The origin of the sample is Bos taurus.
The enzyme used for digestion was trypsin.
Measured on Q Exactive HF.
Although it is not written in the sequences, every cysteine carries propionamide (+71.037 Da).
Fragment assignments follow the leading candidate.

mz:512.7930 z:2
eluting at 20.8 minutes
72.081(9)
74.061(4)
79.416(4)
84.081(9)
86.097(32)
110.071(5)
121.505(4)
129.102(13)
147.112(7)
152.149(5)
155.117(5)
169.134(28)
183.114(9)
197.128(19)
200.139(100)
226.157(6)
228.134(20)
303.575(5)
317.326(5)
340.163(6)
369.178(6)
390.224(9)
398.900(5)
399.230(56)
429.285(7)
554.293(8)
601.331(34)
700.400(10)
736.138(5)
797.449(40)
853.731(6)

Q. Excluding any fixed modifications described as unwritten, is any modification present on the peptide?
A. The answer is no.

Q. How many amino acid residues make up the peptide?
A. It contains 10 residues.

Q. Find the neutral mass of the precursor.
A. With 1.00728 as the proton mass, (m/z − 1.00728) × 2 = 1023.571 Da.

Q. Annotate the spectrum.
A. [(147.11, "y1"), (429.29, "y4"), (601.33, "y6"), (700.40, "y7"), (797.45, "y8"), (399.23, "y8++"), (228.13, "b2"), (129.10, "y1-H2O"), (226.16, "y2-H2O"), (390.22, "y8-H2O++"), (200.14, "a2"), (169.13, "internal-PV-CO"), (197.13, "internal-PV"), (369.18, "internal-PVGD"), (554.29, "internal-PVGDGK"), (72.08, "imm(V)"), (84.08, "imm(K-NH3)"), (86.10, "imm(L/I)")]

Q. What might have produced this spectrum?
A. NLPVGDGKPK
ID confidence: high, 99%

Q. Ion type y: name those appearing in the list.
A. y1, y4, y6, y7 and y8.